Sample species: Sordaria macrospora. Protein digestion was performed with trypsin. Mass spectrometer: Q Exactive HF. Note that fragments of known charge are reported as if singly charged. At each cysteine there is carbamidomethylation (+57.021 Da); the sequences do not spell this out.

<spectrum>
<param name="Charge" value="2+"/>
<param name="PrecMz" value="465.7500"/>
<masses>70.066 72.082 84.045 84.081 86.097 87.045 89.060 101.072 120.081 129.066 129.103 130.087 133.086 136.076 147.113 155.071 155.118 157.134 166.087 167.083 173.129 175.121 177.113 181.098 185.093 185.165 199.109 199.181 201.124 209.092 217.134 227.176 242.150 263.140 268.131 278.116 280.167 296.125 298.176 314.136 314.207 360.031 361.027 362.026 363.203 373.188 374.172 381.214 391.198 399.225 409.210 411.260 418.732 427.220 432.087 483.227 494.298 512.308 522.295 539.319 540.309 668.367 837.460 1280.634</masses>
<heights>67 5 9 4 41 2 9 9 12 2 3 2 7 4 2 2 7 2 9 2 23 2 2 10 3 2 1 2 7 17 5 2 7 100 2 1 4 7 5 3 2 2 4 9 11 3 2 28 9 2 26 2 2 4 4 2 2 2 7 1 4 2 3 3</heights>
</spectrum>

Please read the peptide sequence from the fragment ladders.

The neutral mass calculated from the precursor m/z 465.7500 and charge 2+ is 929.485 Da.

y series, reading in from the C-terminus, initial value water plus a proton (19.018):
y1 166.087: +147.069 = F
y2 263.140: +97.053 = P
y3 391.198: +128.058 = Q
Gap from the last y ion to MH+: 539.29 = residues left unassigned

b series, read from the N-terminus, starting from a proton (1.007):
b ion 314.136: +313.129 = residues left unassigned
b ion 427.220: +113.084 = L/I
b ion 540.309: +113.089 = L/I
b ion 668.367: +128.058 = Q
Spacing between the final b ion and MH+ minus water: 244.12 = perhaps F + P, or L/I + M (order unknown)

Result: <gap 313.129>LLQPF, incomplete where a mass is shown. L = Leu or Ile.

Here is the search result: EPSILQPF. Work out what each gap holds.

313.129 Da is EPS, whose residues add up to 313.127.
The peptide's calculated mass is 929.486 Da.

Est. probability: 99%
Ions assigned: 70.07 -> imm. P, 84.05 -> imm. E-18, 86.10 -> imm. L/I, 101.07 -> imm. Q, 120.08 -> imm. F, 166.09 -> y1, 167.08 -> internal PS-18, 173.13 -> internal SI-28, 185.09 -> internal PS, 199.11 -> a2, 199.18 -> internal IL-28, 201.12 -> internal SI, 209.09 -> b2-18, 227.18 -> internal IL, 242.15 -> internal LQ, 263.14 -> y2, 280.17 -> internal PSI-18, 296.13 -> b3-18, 298.18 -> internal PSI, 314.14 -> b3, 314.21 -> internal SIL, 373.19 -> y3-18, 374.17 -> y3-17, 391.20 -> y3, 399.23 -> a4, 409.21 -> b4-18, 411.26 -> internal PSIL, 427.22 -> b4, 512.31 -> a5, 522.30 -> b5-18, 539.32 -> internal PSILQ, 540.31 -> b5, 668.37 -> b6